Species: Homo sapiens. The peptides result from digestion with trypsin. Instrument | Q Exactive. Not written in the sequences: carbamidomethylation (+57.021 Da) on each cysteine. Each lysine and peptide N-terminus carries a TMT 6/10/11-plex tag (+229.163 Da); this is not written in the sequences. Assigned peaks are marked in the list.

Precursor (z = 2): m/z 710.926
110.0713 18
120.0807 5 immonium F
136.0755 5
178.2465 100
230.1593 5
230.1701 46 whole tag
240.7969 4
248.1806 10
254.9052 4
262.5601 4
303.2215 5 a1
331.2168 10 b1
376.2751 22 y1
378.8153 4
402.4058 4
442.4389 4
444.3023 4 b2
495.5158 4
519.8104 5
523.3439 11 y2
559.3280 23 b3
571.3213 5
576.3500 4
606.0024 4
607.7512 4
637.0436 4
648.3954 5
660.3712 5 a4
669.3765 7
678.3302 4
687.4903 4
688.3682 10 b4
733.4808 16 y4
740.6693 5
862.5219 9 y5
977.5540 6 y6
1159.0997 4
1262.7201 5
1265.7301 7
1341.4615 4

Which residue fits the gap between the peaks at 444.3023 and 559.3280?
The difference is 115.0257, which corresponds to aspartate (D), residue mass 115.0269.

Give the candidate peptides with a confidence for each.
TIDEPIFK (prob. 99%)

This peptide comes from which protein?
Pseudouridylate synthase PUS7L (PUS7L, Q9H0K6), residues 49 to 56.

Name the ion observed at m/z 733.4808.
You are looking at y4 at m/z 733.4808, which corresponds to the last 4 residues (PIFK), charge 1+.

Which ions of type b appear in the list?
b1, b2, b3 and b4.